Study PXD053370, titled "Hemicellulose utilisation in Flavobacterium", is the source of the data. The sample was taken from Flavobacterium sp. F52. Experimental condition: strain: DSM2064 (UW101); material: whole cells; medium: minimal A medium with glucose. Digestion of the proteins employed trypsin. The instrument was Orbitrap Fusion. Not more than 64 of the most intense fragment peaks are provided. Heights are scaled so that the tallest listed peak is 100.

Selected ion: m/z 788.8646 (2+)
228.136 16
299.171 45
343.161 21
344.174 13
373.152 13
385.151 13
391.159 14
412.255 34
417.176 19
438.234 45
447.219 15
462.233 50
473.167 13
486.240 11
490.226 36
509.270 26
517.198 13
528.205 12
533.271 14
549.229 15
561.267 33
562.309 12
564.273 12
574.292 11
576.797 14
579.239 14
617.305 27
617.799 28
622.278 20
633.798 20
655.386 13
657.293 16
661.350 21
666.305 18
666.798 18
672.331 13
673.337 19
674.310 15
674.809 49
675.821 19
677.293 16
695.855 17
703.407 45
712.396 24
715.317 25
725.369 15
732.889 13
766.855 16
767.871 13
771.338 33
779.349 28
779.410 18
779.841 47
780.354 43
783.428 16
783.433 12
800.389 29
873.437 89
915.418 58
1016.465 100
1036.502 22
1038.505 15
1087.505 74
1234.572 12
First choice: VENFATDQYAYQK
P(correct): 0.99
Elemental formula: C71H101N17O24
Theoretical neutral mass: 1575.7205 Da
Precursor error: -3.7 ppm
Matched intensity: 40%
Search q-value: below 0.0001
Precursor neutral mass: 1575.715 Da
Marked peaks:
  343.161 b3
  373.152 internal ENF-18
  391.159 internal ENF
  438.234 y3
  462.233 a4
  490.226 b4
  509.270 y4
  533.271 a5
  561.267 b5
  666.305 y11-17^2+
  672.331 y5
  674.809 y11^2+
  780.354 parent-17^2+
  800.389 y6
  915.418 y7
  1016.465 y8
  1087.505 y9
  1234.572 y10